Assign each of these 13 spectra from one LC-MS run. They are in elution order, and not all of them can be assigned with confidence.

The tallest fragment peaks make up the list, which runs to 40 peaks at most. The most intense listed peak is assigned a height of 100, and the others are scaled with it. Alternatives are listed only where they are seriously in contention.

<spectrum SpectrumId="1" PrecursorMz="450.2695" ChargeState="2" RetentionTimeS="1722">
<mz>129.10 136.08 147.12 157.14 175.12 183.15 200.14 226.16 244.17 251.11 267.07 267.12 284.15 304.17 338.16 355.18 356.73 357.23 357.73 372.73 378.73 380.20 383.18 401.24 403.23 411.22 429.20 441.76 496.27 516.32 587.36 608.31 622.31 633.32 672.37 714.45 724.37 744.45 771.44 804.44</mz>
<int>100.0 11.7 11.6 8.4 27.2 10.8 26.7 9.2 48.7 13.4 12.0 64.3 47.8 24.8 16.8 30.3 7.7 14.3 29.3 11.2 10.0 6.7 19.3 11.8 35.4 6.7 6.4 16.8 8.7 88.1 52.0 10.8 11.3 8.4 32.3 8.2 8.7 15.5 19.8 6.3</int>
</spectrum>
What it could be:
1. KVADELPK [high, 90%]
Calculated mass: 898.5124 Da; Residues the ladder does not order: V2-L6
Ions assigned: 244.17 y2, 771.44 y7, 441.76 p-NH3 2+, 147.12 y1

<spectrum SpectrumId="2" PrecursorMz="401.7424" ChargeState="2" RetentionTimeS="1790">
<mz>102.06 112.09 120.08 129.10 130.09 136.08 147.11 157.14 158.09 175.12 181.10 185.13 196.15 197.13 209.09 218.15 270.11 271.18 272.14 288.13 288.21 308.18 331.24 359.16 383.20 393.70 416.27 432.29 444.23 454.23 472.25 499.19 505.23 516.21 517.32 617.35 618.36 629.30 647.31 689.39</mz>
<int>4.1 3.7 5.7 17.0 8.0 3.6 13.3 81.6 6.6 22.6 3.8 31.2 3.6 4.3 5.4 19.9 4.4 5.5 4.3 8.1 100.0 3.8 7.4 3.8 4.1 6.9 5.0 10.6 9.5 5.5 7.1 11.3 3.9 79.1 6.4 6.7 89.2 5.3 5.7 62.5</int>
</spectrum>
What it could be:
1. LAGETLAK [very high, 99%]
Calculated mass: 801.4596 Da; From protein: LacI family DNA-binding transcriptional regulator (C122C_1314, A0A9Q3XST2); Protein positions: 157-164; Residues the ladder does not order: G3-E4
Ions assigned: 618.36 y6, 157.14 a2, 689.39 y7, 185.13 b2, 218.15 y2, 129.10 y1-H2O, 147.11 y1, 432.29 y4, 288.13 int GET, 130.09 y1-NH3, 331.24 y3, 472.25 b5, 454.23 b5-H2O, 270.11 int GET-H2O, 102.06 Imm-E, 359.16 int AGET

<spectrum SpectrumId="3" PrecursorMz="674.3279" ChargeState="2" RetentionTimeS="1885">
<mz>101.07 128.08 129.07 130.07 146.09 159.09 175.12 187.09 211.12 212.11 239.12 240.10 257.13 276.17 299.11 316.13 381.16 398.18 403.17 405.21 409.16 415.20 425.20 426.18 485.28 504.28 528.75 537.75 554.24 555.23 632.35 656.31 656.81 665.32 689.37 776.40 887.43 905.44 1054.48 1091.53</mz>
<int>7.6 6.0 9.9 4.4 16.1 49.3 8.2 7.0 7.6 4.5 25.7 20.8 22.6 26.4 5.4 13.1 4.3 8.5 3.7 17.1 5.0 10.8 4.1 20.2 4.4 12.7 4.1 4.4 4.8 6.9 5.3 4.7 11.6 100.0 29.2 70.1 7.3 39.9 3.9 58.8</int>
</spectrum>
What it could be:
1. QQWESGQVETR [very high, 99%]
Calculated mass: 1346.6215 Da; Residues the ladder does not order: none
Ions assigned: 665.32 p-H2O 2+, 776.40 y7, 1091.53 y9, 159.09 Imm-W, 905.44 y8, 689.37 y6, 276.17 y2, 239.12 b2-H2O, 257.13 b2, 240.10 b2-NH3, 426.18 b3-NH3, 405.21 y3, 316.13 int WE, 504.28 y4, 175.12 y1, 101.07 a1, 887.43 y8-H2O, 555.23 b4-NH3, 632.35 y5, 554.24 b4-H2O, 537.75 y9-NH3 2+, 425.20 b3-H2O, 1054.48 b9-H2O, 403.17 int WES

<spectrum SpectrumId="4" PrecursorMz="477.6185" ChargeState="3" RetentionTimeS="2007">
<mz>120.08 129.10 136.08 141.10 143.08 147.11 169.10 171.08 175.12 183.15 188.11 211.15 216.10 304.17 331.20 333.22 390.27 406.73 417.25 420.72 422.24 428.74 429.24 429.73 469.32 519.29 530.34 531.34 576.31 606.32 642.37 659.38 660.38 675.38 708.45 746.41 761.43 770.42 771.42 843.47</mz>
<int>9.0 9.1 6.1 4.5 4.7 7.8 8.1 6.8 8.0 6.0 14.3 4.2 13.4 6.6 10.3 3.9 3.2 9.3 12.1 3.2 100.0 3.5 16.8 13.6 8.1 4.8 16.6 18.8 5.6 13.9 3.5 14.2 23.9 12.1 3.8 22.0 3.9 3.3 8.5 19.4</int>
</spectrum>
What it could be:
1. KAGLVVGTVSSTPSK [high, 90%]
Calculated mass: 1429.8140 Da; Residues the ladder does not order: K1-V5, V6-V9, S10-T12, P13-S14
Ions assigned: 606.32 y6, 331.20 y3, 129.10 y1-H2O, 469.32 b5, 147.11 y1, 708.45 b8-H2O

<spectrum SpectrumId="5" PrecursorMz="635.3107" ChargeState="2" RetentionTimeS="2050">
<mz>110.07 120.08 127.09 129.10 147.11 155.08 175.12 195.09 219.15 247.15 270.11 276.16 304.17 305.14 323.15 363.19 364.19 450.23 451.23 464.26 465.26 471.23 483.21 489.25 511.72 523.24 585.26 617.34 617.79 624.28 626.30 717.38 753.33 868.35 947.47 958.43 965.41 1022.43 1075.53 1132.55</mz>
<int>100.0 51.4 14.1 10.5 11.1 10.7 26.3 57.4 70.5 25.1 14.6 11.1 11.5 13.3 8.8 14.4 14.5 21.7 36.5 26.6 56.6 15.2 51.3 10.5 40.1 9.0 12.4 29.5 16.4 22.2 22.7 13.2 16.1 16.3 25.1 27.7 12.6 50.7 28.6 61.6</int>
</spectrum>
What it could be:
1. HGQTEWNLER [very high, 99%]
Calculated mass: 1268.5898 Da; Residues the ladder does not order: T4-E5, W6-E9
Ions assigned: 110.07 Imm-H, 1132.55 y9, 195.09 b2, 1075.53 y8, 175.12 y1, 947.47 y7, 626.30 p-H2O 2+, 305.14 b3-H2O, 717.38 y5, 323.15 b3
Likely also present: VFGPDETM(+15.99)SNR/2 at m/z 634.79, with 247.15 b2, 304.17 b3, 523.24 y4, 624.28 y5, 753.33 y6, 868.35 y7, 965.41 y8, 1022.43 y9

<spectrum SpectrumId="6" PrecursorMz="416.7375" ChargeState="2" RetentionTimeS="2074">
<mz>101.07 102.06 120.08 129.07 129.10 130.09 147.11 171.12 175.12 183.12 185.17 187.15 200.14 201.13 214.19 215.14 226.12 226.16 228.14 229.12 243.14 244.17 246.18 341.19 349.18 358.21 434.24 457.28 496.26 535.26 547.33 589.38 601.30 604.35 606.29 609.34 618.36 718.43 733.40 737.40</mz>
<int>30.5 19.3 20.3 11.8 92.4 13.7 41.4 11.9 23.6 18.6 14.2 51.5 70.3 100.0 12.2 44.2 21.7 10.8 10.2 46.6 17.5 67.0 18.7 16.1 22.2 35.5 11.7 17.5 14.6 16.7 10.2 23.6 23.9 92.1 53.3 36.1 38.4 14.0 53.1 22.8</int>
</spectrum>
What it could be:
1. VEFVNPK [very high, 99%]
Calculated mass: 831.4491 Da; From protein: Small ribosomal subunit protein uS5 (rpsE, A0AB35FZU4); Protein positions: 2-8; Residues the ladder does not order: none
Ions assigned: 201.13 a2, 129.10 y1-H2O, 604.35 y5, 244.17 y2, 733.40 y6, 229.12 b2, 147.11 y1, 358.21 y3, 120.08 Imm-F, 102.06 Imm-E, 457.28 y4, 341.19 y3-NH3, 130.09 y1-NH3, 226.16 y2-H2O

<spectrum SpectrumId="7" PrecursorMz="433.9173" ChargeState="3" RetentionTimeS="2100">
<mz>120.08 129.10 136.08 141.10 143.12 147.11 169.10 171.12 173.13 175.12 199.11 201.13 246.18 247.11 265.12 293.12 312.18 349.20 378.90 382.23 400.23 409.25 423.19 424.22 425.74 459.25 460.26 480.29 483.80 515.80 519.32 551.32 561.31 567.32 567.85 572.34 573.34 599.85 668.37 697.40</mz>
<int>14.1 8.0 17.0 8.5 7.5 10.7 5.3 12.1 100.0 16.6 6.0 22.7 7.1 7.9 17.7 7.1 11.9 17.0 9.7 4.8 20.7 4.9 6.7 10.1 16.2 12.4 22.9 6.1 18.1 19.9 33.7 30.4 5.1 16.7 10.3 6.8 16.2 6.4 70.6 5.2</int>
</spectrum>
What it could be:
1. TPASIAAIRPM(+15.99)R [high, 90%]
Calculated mass: 1298.7129 Da; Residues the ladder does not order: S4-M11
Ions assigned: 519.32 y10-CH4SO 2+, 551.32 y10 2+, 400.23 y11 3+, 515.80 y9 2+, 483.80 y9-CH4SO 2+, 175.12 y1, 171.12 a2, 567.85 y11-CH4SO 2+, 599.85 y11 2+, 199.11 b2
Likely also present: SLTSAYVK/2 at m/z 434.75, with 147.11 y1, 201.13 b2, 246.18 y2, 409.25 y3, 480.29 y4, 567.32 y5, 668.37 y6

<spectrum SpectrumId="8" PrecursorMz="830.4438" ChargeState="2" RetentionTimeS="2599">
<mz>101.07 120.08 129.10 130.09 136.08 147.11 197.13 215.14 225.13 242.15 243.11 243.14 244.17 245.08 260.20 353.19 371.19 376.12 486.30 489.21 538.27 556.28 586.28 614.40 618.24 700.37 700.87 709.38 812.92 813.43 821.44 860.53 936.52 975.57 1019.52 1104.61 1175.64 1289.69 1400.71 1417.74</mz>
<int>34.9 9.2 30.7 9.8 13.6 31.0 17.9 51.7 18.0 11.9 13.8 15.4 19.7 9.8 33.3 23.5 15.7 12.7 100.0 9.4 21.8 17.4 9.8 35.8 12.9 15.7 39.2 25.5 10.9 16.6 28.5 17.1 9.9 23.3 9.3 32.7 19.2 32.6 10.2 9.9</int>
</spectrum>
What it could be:
1. EIQNAEDFVKPEIK [very high, 99%]
Calculated mass: 1658.8516 Da; Residues the ladder does not order: E1-I2, F8-V9, P11-E12
Ions assigned: 486.30 y4, 215.14 a2, 700.87 y12-NH3 2+, 614.40 y5, 101.07 Imm-Q, 260.20 y2, 1104.61 y9, 1289.69 y11, 147.11 y1, 129.10 y1-H2O, 821.44 p-H2O 2+, 709.38 y12 2+, 353.19 b3-H2O, 975.57 y8, 538.27 b5-H2O, 1175.64 y10, 225.13 b2-H2O, 556.28 b5, 860.53 y7, 371.19 b3, 700.37 y12-H2O 2+, 243.14 b2, 243.11 int QN, 242.15 int IQ, 1400.71 y12-NH3, 1417.74 y12, 130.09 y1-NH3, 245.08 int ED, 120.08 Imm-F

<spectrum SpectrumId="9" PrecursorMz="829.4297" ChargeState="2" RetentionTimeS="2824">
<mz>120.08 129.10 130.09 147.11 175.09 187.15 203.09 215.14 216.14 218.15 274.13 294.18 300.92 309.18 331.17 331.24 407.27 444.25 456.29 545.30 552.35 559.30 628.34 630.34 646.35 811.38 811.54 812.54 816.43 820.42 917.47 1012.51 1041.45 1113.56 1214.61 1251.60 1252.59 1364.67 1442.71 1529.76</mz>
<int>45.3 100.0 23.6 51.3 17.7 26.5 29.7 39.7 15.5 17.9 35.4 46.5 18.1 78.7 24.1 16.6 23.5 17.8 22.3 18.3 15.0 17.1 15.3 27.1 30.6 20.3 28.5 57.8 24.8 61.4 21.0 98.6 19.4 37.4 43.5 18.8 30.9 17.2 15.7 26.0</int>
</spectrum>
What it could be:
1. KSDLTTPESYELFK [very high, 99%]
Calculated mass: 1656.8247 Da; Residues the ladder does not order: P7-E11
Ions assigned: 129.10 y1-H2O, 1012.51 y8, 820.42 p-H2O 2+, 147.11 y1, 294.18 y2, 120.08 Imm-F, 1214.61 y10, 215.14 int LT, 1113.56 y9, 646.35 b6, 187.15 int LT-CO, 1529.76 y13, 331.17 b3, 130.09 y1-NH3, 407.27 y3, 1251.60 b11, 545.30 b5, 444.25 b4, 1364.67 b12, 1442.71 y12, 216.14 b2, 628.34 b6-H2O

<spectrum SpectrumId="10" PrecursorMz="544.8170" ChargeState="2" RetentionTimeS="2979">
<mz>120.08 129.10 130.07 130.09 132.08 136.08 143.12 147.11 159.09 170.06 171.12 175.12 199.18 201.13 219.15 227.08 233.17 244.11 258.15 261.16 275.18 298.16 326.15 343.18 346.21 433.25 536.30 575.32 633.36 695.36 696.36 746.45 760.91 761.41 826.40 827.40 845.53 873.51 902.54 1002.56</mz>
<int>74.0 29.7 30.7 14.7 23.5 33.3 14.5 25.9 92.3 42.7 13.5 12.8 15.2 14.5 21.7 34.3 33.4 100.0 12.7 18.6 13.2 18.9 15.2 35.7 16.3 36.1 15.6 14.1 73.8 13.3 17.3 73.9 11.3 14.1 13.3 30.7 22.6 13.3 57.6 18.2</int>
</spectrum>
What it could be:
1. WGVISLSAQK [very high, 99%]
Calculated mass: 1087.6026 Da; From protein: Pyrroline-5-carboxylate reductase (proC, A0A9Q3SVN9); Protein positions: 45-54; Residues the ladder does not order: S5-L6
Ions assigned: 244.11 b2, 159.09 Imm-W, 746.45 y7, 633.36 y6, 902.54 y9, 433.25 y4, 343.18 b3, 129.10 y1-H2O, 147.11 y1, 845.53 y8, 346.21 y3, 536.30 p-NH3 2+, 130.09 y1-NH3, 201.13 int IS, 275.18 y2, 258.15 y2-NH3

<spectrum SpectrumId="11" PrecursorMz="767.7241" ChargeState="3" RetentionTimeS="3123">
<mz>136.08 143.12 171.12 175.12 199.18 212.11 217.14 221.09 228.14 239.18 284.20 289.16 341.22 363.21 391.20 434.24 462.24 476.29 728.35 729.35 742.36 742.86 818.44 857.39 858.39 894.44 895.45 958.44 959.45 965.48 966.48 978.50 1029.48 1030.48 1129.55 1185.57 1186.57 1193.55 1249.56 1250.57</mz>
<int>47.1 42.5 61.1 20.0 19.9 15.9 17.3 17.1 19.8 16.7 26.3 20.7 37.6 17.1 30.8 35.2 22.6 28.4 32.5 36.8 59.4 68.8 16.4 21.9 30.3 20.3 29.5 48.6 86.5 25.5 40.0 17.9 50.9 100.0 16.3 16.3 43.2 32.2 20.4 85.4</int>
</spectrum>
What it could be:
1. MIENAEIIDPNATAADEVSLGK [low, 60%]
Ions assigned: 742.86 y15-NH3 2+ 13C, 742.36 y15-NH3 2+, 1029.48 b9, 217.14 a2, 818.44 y8

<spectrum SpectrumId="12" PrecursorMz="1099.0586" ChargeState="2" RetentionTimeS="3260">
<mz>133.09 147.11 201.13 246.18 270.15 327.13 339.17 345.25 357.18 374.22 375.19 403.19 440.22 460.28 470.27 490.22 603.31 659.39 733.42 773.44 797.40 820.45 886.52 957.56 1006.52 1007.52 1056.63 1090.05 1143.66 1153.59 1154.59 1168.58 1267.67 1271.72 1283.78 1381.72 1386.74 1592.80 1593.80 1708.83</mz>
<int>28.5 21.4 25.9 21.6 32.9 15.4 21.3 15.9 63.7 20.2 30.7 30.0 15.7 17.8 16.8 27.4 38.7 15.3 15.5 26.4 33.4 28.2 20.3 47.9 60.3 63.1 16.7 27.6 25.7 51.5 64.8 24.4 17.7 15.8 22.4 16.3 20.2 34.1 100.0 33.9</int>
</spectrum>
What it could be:
1. QAFTDTFDQSVALNATIQAR [high, 90%]
Calculated mass: 2196.0811 Da; From protein: dextransucrase (KIJ07_01180, A0ABS7V231); Protein positions: 1708-1727; Residues the ladder does not order: Q1-F7, A15-I17, Q18-R20
Ions assigned: 957.56 y9, 1090.05 p-H2O 2+, 773.44 y7, 1143.66 y11, 886.52 y8, 1386.74 y13, 374.22 y3, 1056.63 y10, 1271.72 y12, 659.39 y6

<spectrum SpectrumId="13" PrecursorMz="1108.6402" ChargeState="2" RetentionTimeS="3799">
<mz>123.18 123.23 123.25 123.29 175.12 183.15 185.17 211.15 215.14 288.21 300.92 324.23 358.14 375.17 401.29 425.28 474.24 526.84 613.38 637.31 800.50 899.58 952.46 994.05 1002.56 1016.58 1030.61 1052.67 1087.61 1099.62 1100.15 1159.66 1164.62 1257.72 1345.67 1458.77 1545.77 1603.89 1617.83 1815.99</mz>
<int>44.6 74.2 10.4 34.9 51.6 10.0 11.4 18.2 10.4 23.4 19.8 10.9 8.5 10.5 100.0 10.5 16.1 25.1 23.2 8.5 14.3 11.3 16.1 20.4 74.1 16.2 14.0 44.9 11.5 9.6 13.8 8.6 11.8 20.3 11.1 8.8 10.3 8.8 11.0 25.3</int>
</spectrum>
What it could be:
1. VLPGGYVYLSDLLGRPDILR [high, 90%]
Calculated mass: 2215.2365 Da; Residues the ladder does not order: V1-L2, P3-D11, L12-R15, P16-D17
Ions assigned: 401.29 y3, 1002.56 y18 2+, 175.12 y1, 1052.67 y9, 1815.99 b17, 288.21 y2, 613.38 y5, 994.05 y18-NH3 2+, 211.15 int LP, 474.24 int PGGYV, 1100.15 p-NH3 2+, 1164.62 b11, 185.17 a2, 375.17 int PGGY, 183.15 int LP-CO, 1099.62 p-H2O 2+, 1603.89 b15, 637.31 int PGGYVY

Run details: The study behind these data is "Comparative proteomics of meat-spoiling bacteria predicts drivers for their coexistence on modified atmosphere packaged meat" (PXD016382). Five meat-spoiling bacteria (Brochothrix thermosphacta and four lactic acid bacteria of the genera Carnobacterium and Leuconostoc) were grown in a meat simulation medium under constant aeration with air, 100% N2, 30% CO2/70% O2 or 30% CO2/70% N2. The study asks how oxygen and carbon dioxide reshape each species' proteome, using label-free quantitative proteomics of exponential-phase cells from triplicate cultures. Sample details: material: bacterial cells; medium: meat simulation medium; time: exponential growth phase. The peptides result from digestion with trypsin. Tandem mass spectra were obtained on Q Exactive HF-X by means of HCD fragmentation.